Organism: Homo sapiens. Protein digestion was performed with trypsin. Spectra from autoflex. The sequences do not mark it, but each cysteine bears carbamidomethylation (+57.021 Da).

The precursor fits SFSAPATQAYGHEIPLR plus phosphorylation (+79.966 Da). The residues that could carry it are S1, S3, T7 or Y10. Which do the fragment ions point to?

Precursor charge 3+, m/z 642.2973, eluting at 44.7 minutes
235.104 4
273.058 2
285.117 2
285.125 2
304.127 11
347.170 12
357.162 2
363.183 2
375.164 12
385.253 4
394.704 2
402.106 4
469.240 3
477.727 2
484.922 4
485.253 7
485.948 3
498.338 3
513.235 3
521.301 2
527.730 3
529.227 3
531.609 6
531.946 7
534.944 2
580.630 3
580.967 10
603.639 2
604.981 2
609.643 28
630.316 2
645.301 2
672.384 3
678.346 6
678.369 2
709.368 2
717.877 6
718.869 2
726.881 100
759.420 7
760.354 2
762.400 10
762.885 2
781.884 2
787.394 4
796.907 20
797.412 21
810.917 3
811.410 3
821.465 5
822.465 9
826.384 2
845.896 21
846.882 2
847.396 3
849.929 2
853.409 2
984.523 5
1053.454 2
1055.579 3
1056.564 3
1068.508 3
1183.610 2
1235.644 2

S3 is the site: SFS[Phospho]APATQAYGHEIPLR. Supporting ion data: b2+ at 235.104 and y15++ at 845.896. Fit: S3, not S1. Supporting ion data: y12++ at 678.346, y13++ at 726.881 and y14++ at 762.400. Fit: S3, not T7. Evidence: y12++ at 678.346, y13++ at 726.881 and y14++ at 762.400. Fits S3. Does not fit Y10.

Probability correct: 0.99
Peaks accounted for:
y3+ 385.253
y4+ 498.338
y7+ 821.465
y8+ 984.523
y9+ 1055.579
y10+ 1183.610
y12++ 678.346
y13++ 726.881
y14++ 762.400
y15++ 845.896
b2+ 235.104
b3+ 402.106
y13-H2O++ 717.877
y15-H3PO4++ 796.907
b3-H3PO4+ 304.127
b4-H3PO4+ 375.164
parent-H3PO4+++ 609.643
internal PATQA 469.240
y15-H3PO4++ iso1 797.412